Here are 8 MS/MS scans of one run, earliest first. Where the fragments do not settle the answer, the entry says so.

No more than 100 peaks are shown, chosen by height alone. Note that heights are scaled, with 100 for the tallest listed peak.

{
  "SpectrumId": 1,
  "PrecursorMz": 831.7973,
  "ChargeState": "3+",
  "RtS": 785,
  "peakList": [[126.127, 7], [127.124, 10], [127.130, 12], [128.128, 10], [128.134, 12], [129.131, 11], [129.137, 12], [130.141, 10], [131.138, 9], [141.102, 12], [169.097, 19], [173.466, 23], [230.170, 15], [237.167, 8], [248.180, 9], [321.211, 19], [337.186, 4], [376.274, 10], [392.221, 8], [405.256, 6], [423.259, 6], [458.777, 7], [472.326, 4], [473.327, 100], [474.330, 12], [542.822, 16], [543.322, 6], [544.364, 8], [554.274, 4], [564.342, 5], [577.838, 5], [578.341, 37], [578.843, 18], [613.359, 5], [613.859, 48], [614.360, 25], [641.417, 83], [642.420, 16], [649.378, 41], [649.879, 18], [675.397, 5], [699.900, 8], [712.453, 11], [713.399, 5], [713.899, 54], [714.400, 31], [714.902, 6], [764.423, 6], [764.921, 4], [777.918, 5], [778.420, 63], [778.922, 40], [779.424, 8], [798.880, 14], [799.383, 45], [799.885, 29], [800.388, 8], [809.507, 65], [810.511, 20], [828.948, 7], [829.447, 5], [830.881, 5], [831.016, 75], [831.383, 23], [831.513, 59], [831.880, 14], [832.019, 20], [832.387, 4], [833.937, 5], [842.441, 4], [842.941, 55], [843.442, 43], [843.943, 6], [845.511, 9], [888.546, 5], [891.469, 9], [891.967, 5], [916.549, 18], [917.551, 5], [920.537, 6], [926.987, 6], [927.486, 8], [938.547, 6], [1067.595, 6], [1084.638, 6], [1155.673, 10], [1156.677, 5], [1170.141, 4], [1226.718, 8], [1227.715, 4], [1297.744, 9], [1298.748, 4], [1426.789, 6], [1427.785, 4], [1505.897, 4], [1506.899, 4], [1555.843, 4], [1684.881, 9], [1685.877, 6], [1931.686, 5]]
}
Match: [TMT6plex]-K[TMT6plex]EEAPAAAAEEEPAPAPK[TMT6plex], near certain
Formula: C102[13C]12H184N23[15N]3O35
Share of listed intensity explained: 73%
Bonds covered: 14 of 17
Order not shown by the fragments: K1-E3, P5-A6
Interpreted peaks:
376.274: y1 +K[TMT6plex]
473.327: y2 +P
237.167: y2 2+
544.364: y3 +A
641.417: y4 +P
321.211: y4 2+
712.453: y5 +A
809.507: y6 +P
405.256: y6 2+
938.547: y7 +E
1067.595: y8 +E
845.511: b3 +[TMT6plex]-K[TMT6plex]EE
423.259: b3 2+
916.549: b4 +A
458.777: b4 2+
1084.638: b6 +PA
542.822: b6 2+
1155.673: b7 +A
578.341: b7 2+
1226.718: b8 +A
613.859: b8 2+
1297.744: b9 +A
649.378: b9 2+
1426.789: b10 +E
713.899: b10 2+
1555.843: b11 +E
778.420: b11 2+
1684.881: b12 +E
842.941: b12 2+
891.469: b13 2+ +P
926.987: b14 2+ +A
920.537: y7-H2O
833.937: b12-H2O 2+
141.102: internal AP-CO
169.097: internal AP
337.186: internal PAPA
230.170: intact tag
126.127: reporter ion
127.124: reporter ion
127.130: reporter ion
128.128: reporter ion
128.134: reporter ion
129.131: reporter ion
129.137: reporter ion
130.141: reporter ion
131.138: reporter ion
474.330: y2 M+1
543.322: b6 2+ M+1
578.843: b7 2+ M+1
614.360: b8 2+ M+1
642.420: y4 M+1
649.879: b9 2+ M+1
714.400: b10 2+ M+1
714.902: b10 2+ M+2
778.922: b11 2+ M+1
779.424: b11 2+ M+2
810.511: y6 M+1
843.442: b12 2+ M+1
843.943: b12 2+ M+2
891.967: b13 2+ M+1
917.551: b4 M+1
927.486: b14 2+ M+1
1156.677: b7 M+1
1227.715: b8 M+1
1298.748: b9 M+1
1427.785: b10 M+1
1685.877: b12 M+1

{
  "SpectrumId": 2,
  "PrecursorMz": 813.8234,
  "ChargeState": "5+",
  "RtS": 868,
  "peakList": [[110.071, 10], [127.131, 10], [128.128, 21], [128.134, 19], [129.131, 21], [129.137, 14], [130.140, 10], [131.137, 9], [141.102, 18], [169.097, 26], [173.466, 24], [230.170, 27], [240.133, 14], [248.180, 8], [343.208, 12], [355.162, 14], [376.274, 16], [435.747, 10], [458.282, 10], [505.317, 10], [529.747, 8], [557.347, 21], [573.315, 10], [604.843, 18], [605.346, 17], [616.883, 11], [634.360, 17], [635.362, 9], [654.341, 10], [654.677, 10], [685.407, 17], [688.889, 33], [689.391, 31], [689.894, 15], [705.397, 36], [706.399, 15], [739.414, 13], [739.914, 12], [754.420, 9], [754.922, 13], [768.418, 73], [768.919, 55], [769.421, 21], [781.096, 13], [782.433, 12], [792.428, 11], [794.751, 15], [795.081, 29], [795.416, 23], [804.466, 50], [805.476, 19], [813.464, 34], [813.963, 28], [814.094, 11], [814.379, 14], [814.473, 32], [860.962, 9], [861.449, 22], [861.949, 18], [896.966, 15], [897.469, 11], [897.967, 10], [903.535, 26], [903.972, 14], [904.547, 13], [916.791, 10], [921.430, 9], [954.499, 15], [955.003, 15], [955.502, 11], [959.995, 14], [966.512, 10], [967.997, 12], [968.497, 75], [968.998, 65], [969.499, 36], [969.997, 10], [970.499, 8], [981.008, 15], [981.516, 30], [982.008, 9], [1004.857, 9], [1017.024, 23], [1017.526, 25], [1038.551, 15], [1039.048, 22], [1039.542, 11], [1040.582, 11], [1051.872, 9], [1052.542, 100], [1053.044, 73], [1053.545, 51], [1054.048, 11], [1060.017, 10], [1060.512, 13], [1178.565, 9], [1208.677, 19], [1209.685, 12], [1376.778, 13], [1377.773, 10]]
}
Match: [TMT6plex]-SATTTTQEEK[TMT6plex]PSSEPAPAADETPAPAHVVAEEK[TMT6plex] at M+1, near certain
Formula: C166[13C]12H286N41[15N]3O63
Share of listed intensity explained: 71%
Bonds covered: 19 of 32
Order not shown by the fragments: S1-T6, Q7-E9, P11-S13, P17-A18, D20-E21, P23-A24, P25-A26
Interpreted peaks:
376.274: y1 +K[TMT6plex]
505.317: y2 +E
634.360: y3 +E
705.397: y4 +A
804.466: y5 +V
903.535: y6 +V
1040.582: y7 +H
1208.677: y9 +PA
604.843: y9 2+
1376.778: y11 +PA
688.889: y11 2+
739.414: y12 2+ +T
861.449: y14 2+ +DE
896.966: y15 2+ +A
981.008: y17 2+ +PA
654.341: y17 3+
792.428: b6
1178.565: b9 +QEE
768.418: b10 2+ +K[TMT6plex]
903.972: b13 2+ +PSS
968.497: b14 2+ +E
1017.024: b15 2+ +P
1052.542: b16 2+ +A
141.102: internal PA-CO
169.097: internal PA
240.133: internal APA
355.162: internal PAAD
573.315: internal PAPAHV
110.071: imm. H
230.170: intact tag
127.131: reporter ion
128.128: reporter ion
128.134: reporter ion
129.131: reporter ion
129.137: reporter ion
130.140: reporter ion
131.137: reporter ion
605.346: y9 2+ M+1
635.362: y3 M+1
654.677: y17 3+ M+1
689.391: y11 2+ M+1
689.894: y11 2+ M+2
706.399: y4 M+1
739.914: y12 2+ M+1
768.919: b10 2+ M+1
769.421: b10 2+ M+2
805.476: y5 M+1
861.949: y14 2+ M+1
897.469: y15 2+ M+1
897.967: y15 2+ M+2
968.998: b14 2+ M+1
969.499: b14 2+ M+2
969.997: b14 2+ M+3
981.516: y17 2+ M+1
1017.526: b15 2+ M+1
1053.044: b16 2+ M+1
1053.545: b16 2+ M+2
1054.048: b16 2+ M+3
1209.685: y9 M+1
1377.773: y11 M+1

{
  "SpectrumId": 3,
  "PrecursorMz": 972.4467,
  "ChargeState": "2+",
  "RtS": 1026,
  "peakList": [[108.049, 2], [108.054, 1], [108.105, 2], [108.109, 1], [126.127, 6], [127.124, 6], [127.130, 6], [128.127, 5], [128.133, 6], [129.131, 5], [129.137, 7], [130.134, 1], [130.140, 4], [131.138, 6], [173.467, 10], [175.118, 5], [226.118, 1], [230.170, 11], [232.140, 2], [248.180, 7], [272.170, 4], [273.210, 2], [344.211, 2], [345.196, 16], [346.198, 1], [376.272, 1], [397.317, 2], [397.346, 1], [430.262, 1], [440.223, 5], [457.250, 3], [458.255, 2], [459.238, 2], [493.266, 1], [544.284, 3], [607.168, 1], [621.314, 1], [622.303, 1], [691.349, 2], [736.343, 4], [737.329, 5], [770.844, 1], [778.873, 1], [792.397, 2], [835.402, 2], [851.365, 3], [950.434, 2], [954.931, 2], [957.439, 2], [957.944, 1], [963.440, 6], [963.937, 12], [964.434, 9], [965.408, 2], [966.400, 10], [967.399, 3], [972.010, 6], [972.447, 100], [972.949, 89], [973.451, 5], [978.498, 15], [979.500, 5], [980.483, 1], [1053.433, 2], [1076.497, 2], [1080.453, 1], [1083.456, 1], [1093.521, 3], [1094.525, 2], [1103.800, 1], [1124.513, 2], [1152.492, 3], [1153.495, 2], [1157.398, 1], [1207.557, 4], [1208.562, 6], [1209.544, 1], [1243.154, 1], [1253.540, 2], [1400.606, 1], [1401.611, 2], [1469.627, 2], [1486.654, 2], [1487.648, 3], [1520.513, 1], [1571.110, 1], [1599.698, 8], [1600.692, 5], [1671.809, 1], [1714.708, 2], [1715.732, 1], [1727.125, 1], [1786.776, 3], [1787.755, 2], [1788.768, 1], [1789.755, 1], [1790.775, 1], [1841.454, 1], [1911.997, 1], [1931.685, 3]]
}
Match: [TMT6plex]-N[Deamidated]NYDNDSVTFSPQGR, near certain
Formula: C79[13C]4H123N22[15N]O31
Share of listed intensity explained: 81%
Bonds covered: 13 of 14
Order not shown by the fragments: P12-Q13
Interpreted peaks:
175.118: y1 +R
232.140: y2 +G
457.250: y4 +PQ
544.284: y5 +S
691.349: y6 +F
792.397: y7 +T
978.498: y9 +SV
1093.521: y10 +D
1207.557: y11 +N
1599.698: y14 +NYD
345.196: b1 +[TMT6plex]-N[Deamidated]
459.238: b2 +N
622.303: b3 +Y
737.329: b4 +D
851.365: b5 +N
966.400: b6 +D
1053.433: b7 +S
1152.492: b8 +V
1253.540: b9 +T
1400.606: b10 +F
1487.648: b11 +S
440.223: y4-NH3
1076.497: y10-NH3
1469.627: b11-H2O
963.440: prec-H2O 2+
963.937: prec-NH3 2+
972.447: prec 2+
226.118: internal PQ
230.170: intact tag
126.127: reporter ion
127.124: reporter ion
127.130: reporter ion
128.127: reporter ion
128.133: reporter ion
129.131: reporter ion
129.137: reporter ion
130.134: reporter ion
130.140: reporter ion
131.138: reporter ion
346.198: b1 M+1
964.434: prec-NH3 2+ M+1
967.399: b6 M+1
972.949: prec 2+ M+1
973.451: prec 2+ M+2
979.500: y9 M+1
1094.525: y10 M+1
1153.495: b8 M+1
1208.562: y11 M+1
1401.611: b10 M+1
1600.692: y14 M+1

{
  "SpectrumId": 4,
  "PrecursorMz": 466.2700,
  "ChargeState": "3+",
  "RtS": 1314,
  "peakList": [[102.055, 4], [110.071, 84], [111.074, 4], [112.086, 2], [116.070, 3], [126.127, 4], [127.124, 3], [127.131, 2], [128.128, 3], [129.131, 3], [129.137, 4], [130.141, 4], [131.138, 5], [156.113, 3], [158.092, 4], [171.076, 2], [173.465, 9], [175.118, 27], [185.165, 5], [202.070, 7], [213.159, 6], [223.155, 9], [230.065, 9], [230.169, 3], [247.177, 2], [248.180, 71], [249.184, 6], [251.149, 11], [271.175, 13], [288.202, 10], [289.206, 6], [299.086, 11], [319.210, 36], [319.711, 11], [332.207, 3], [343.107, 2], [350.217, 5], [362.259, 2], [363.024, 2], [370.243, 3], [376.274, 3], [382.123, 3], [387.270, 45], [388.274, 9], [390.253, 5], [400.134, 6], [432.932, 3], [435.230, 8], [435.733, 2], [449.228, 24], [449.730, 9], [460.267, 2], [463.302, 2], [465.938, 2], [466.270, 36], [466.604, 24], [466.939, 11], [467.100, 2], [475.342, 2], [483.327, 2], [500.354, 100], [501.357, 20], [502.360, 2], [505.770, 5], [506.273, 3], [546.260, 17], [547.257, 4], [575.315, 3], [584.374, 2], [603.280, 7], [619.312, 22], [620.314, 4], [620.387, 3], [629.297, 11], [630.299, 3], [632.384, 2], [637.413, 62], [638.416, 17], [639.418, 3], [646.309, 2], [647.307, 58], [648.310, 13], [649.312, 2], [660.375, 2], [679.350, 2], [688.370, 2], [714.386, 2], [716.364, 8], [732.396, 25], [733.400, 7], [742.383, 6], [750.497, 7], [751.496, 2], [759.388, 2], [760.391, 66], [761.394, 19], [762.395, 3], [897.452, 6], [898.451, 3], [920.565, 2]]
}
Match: [TMT6plex]-INMD[Carbamidomethyl]HIVLR, toss-up; alternatively [TMT6plex]-INM[Carbamidomethyl]DHIVLR, long shot
Interpreted peaks for the leading candidate:
175.118: y1 +R
288.202: y2 +L
387.270: y3 +V
500.354: y4 +I
637.413: y5 +H
319.210: y5 2+
760.391: b4
449.228: b5 2+ +H
505.770: b6 2+ +I
158.092: y1-NH3
271.175: y2-NH3
370.243: y3-NH3
483.327: y4-NH3
620.387: y5-NH3
460.267: prec-H2O 3+
466.270: prec 3+
185.165: internal IV-CO
213.159: internal IV
223.155: internal HI-CO
251.149: internal HI
350.217: internal HIV
463.302: internal HIVL
110.071: imm. H
112.086: imm. R-NH3
230.169: intact tag
126.127: reporter ion
127.124: reporter ion
127.131: reporter ion
128.128: reporter ion
129.131: reporter ion
129.137: reporter ion
130.141: reporter ion
131.138: reporter ion
111.074: imm. H M+1
319.711: y5 2+ M+1
388.274: y3 M+1
449.730: b5 2+ M+1
466.604: prec 3+ M+1
466.939: prec 3+ M+2
501.357: y4 M+1
502.360: y4 M+2
506.273: b6 2+ M+1
638.416: y5 M+1
639.418: y5 M+2
761.394: b4 M+1
762.395: b4 M+2

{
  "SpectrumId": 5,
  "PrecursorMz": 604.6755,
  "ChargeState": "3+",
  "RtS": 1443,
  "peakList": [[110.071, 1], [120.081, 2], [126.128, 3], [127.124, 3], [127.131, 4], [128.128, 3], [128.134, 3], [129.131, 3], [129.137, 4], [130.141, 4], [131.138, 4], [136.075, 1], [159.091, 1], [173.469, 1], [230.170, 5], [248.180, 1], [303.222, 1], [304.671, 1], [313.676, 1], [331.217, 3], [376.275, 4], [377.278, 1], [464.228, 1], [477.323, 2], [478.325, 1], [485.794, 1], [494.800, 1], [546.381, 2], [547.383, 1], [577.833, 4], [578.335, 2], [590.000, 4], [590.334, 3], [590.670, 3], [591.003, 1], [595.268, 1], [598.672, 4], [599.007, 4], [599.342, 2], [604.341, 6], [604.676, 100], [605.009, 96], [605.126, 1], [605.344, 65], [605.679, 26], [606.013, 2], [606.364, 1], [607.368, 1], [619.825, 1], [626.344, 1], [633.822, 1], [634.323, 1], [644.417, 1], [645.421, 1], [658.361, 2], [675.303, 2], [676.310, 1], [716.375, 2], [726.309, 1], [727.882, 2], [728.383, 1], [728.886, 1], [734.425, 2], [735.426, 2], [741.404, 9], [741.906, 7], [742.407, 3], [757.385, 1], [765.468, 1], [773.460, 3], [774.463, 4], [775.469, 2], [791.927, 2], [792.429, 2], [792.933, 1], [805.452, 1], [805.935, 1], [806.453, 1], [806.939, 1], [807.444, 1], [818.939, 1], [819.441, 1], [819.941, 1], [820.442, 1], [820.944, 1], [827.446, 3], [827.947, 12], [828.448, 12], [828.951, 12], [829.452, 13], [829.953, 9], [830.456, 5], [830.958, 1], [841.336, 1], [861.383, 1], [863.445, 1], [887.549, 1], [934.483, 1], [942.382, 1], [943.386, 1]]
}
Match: [TMT6plex]-TPTESSLGLEGLK[TMT6plex] with a sodium ion in place of a proton (+21.982 Da); the site is not settled, very likely
Interpreted peaks:
376.275: y1 +K[TMT6plex]
546.381: y3 +GL
577.833: y9 2+
741.404: y12 2+ +PTE
331.217: b1 +[TMT6plex]-T
658.361: b4 +PTE
303.222: a1
598.672: prec-H2O 3+
604.676: prec 3+
230.170: intact tag
126.128: reporter ion
127.124: reporter ion
127.131: reporter ion
128.128: reporter ion
128.134: reporter ion
129.131: reporter ion
129.137: reporter ion
130.141: reporter ion
131.138: reporter ion
377.278: y1 M+1
547.383: y3 M+1
578.335: y9 2+ M+1
599.007: prec-H2O 3+ M+1
599.342: prec-H2O 3+ M+2
605.009: prec 3+ M+1
605.344: prec 3+ M+2
605.679: prec 3+ M+3
741.906: y12 2+ M+1
742.407: y12 2+ M+2

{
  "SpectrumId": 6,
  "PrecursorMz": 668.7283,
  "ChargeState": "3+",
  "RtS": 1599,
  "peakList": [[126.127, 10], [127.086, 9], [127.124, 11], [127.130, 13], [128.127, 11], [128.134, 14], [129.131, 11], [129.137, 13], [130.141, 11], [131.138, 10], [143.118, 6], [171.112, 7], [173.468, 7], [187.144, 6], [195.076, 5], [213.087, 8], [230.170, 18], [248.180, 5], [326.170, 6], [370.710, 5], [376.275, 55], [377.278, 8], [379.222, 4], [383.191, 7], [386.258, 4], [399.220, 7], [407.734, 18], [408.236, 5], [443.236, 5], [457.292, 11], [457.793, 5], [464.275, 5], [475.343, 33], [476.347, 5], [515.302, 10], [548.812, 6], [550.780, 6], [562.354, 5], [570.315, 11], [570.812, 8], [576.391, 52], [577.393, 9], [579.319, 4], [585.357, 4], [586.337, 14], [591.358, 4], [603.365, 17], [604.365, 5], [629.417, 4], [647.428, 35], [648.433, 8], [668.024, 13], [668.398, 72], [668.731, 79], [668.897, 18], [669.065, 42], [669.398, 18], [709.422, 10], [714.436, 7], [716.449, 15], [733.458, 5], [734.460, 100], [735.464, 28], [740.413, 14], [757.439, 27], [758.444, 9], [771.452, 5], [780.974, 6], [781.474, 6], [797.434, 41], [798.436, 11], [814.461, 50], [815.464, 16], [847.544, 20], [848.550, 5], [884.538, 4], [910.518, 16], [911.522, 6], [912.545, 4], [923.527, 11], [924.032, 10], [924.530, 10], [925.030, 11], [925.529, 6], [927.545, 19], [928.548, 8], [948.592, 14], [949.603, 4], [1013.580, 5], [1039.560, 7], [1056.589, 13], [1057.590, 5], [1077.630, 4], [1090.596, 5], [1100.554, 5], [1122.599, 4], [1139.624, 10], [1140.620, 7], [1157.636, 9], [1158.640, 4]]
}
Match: [TMT6plex]-FGVITVEDLK[TMT6plex]PNGR at M+1, toss-up
Interpreted peaks:
443.236: y4
457.292: y6 2+ +LK[TMT6plex]
1157.636: y8 +ED
579.319: y8 2+
1090.596: b8
780.974: b10 2+ +LK[TMT6plex]
1139.624: y8-H2O
570.315: y8-H2O 2+
230.170: intact tag
126.127: reporter ion
127.124: reporter ion
127.130: reporter ion
128.127: reporter ion
128.134: reporter ion
129.131: reporter ion
129.137: reporter ion
130.141: reporter ion
131.138: reporter ion
457.793: y6 2+ M+1
570.812: y8-H2O 2+ M+1
781.474: b10 2+ M+1
1140.620: y8-H2O M+1
1158.640: y8 M+1

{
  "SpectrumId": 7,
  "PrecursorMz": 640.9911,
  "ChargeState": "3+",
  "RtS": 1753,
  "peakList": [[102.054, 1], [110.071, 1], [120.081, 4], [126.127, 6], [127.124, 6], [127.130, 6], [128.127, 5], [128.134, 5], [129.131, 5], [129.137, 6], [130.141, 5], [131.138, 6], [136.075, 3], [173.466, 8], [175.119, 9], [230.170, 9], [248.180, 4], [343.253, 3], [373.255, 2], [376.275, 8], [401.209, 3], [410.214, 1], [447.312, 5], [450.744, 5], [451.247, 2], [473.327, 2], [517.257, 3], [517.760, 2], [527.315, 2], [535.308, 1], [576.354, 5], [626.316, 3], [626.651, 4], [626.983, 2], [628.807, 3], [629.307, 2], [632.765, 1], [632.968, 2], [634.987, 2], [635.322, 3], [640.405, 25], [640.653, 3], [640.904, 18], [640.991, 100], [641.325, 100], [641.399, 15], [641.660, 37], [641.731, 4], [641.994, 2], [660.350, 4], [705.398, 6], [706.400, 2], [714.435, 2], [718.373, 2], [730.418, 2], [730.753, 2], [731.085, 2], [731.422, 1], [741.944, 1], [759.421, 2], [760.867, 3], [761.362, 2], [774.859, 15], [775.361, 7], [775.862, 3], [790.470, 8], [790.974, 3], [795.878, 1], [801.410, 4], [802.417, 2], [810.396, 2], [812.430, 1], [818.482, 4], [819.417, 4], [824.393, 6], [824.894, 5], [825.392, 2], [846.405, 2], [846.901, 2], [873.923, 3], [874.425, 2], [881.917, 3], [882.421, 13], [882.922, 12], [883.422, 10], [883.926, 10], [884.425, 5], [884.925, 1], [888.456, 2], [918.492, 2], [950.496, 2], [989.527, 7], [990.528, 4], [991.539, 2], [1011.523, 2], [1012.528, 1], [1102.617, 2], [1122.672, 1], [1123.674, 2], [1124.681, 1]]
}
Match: [TMT6plex]-TNTNVEQAFYEVVR plus a sodium ion in place of a proton (+21.982 Da), site not determined, likely
Interpreted peaks:
175.119: y1 +R
373.255: y3 +VV
812.430: y6 +FYE
1011.523: y8 +QA
795.878: y13 2+
660.350: b4
759.421: b5 +V
731.422: a5
634.987: prec-H2O 3+
635.322: prec-NH3 3+
640.991: prec 3+
102.054: imm. E
120.081: imm. F
136.075: imm. Y
230.170: intact tag
126.127: reporter ion
127.124: reporter ion
127.130: reporter ion
128.127: reporter ion
128.134: reporter ion
129.131: reporter ion
129.137: reporter ion
130.141: reporter ion
131.138: reporter ion
641.325: prec 3+ M+1
641.660: prec 3+ M+2
641.994: prec 3+ M+3
1012.528: y8 M+1

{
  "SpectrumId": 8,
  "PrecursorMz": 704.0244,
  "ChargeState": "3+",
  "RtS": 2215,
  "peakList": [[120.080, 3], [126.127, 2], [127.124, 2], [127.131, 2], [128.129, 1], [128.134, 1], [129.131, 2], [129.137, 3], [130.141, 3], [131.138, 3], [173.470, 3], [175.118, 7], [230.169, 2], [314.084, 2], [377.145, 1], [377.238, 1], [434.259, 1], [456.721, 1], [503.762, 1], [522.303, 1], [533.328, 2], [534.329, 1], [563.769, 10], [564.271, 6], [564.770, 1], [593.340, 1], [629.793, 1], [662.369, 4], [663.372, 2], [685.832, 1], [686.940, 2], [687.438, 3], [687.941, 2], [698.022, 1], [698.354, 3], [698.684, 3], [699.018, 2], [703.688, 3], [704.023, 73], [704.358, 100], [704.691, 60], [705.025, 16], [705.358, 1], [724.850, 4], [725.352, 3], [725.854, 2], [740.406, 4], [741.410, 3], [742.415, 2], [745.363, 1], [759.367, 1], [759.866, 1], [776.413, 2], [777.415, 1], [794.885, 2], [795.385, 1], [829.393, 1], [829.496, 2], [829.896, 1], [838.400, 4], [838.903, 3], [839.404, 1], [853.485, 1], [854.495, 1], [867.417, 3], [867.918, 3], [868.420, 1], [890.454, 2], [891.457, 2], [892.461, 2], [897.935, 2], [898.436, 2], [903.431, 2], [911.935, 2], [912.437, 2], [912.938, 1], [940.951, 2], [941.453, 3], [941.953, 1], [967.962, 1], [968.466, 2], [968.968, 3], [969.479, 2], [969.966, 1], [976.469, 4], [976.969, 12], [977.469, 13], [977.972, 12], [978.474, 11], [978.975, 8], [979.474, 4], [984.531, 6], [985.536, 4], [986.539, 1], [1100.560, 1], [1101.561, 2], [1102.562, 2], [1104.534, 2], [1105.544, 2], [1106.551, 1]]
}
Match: [TMT6plex]-FGVENNVDMIFASFIR, carrying a sodium ion in place of a proton (+21.982 Da) at an undetermined site, very likely
Interpreted peaks:
175.118: y1 +R
522.303: y4 +SFI
593.340: y5 +A
740.406: y6 +F
853.485: y7 +I
984.531: y8 +M
724.850: y12 2+
867.417: y15 2+ +GVE
377.238: b1 +[TMT6plex]-F
434.259: b2 +G
533.328: b3 +V
662.369: b4 +E
776.413: b5 +N
890.454: b6 +N
698.022: prec-H2O 3+
698.354: prec-NH3 3+
704.023: prec 3+
120.080: imm. F
230.169: intact tag
126.127: reporter ion
127.124: reporter ion
127.131: reporter ion
128.129: reporter ion
128.134: reporter ion
129.131: reporter ion
129.137: reporter ion
130.141: reporter ion
131.138: reporter ion
534.329: b3 M+1
663.372: b4 M+1
698.684: prec-NH3 3+ M+1
699.018: prec-NH3 3+ M+2
704.358: prec 3+ M+1
704.691: prec 3+ M+2
705.025: prec 3+ M+3
725.352: y12 2+ M+1
725.854: y12 2+ M+2
741.410: y6 M+1
742.415: y6 M+2
777.415: b5 M+1
867.918: y15 2+ M+1
868.420: y15 2+ M+2
891.457: b6 M+1
892.461: b6 M+2
985.536: y8 M+1
986.539: y8 M+2

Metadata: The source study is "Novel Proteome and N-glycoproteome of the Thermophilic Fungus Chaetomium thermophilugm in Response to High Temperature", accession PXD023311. This sample is of Thermochaetoides thermophila origin. Sample details: strain: CGMCC 3.17990; material: mycelium; medium: CCM medium; time: 3 days growth; temperature: 30, 50 and 55 °C mixed in one TMT set; fraction: 2. Proteins were cut into peptides with trypsin. Measured on Q Exactive Plus (HCD).